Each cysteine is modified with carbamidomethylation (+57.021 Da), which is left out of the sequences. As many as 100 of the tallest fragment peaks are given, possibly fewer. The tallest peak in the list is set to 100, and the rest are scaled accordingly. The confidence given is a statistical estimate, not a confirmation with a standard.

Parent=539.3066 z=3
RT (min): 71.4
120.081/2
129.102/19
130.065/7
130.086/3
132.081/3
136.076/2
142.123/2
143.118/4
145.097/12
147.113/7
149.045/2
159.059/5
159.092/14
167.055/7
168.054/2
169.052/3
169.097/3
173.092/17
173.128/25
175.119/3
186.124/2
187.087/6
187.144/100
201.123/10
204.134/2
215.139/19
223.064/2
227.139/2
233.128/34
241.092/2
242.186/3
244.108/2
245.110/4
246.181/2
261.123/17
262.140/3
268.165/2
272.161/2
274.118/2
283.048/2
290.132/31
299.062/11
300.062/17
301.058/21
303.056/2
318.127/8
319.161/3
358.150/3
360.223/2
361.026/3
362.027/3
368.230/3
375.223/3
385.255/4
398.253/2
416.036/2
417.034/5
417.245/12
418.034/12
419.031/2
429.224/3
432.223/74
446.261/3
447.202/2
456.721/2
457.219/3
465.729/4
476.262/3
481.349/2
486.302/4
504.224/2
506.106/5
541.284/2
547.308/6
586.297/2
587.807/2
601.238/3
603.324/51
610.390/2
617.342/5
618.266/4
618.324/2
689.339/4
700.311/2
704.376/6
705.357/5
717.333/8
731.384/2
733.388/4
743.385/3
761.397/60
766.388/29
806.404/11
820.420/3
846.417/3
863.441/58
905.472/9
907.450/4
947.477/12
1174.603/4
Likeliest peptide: TVLKPAVSSWTALDK - 90%
Modifications: none | Monoisotopic mass: 1614.8981 Da | Mass error: -0.1 ppm | Species: Phaffia rhodozyma | Precursor neutral mass: 1614.898 Da | Order taken from the database: T1-V2, L3-K4, P5-A6
Peak labels:
- 173.128: a_2
- 129.102: y_1-H2O
- 159.092: immonium W
- 201.123: b_2
- 147.113: y_1
- 547.308: y_5
- 245.110: y_2-NH3
- 733.388: y_6
- 1174.603: y_11
- 907.450: y_8
- 446.261: y_4
- 262.140: y_2
- 820.420: y_7
- 130.086: y_1-NH3
- 375.223: y_3
- 610.390: b_6
- 587.807: y_11++
Likely also present: MWGSMTPLR, charge 2, m/z 539.76; its peaks: y_1 175.119, b_2 318.127, y_3 385.255, y_4 486.302, y_5 617.342, y_6 704.376, y_7 761.397, y_8 947.477

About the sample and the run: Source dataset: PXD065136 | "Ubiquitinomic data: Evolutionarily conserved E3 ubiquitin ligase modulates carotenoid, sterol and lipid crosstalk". The biological material was derived from Phaffia rhodozyma. Sample details: strain: CBS 6938; material: cells; time: 12 h culture; extract: K-ε-GG ubiquitin remnant peptide enrichment. Digestion of the proteins employed trypsin. Spectra were acquired by HCD fragmentation; the instrument was Q Exactive HF-X.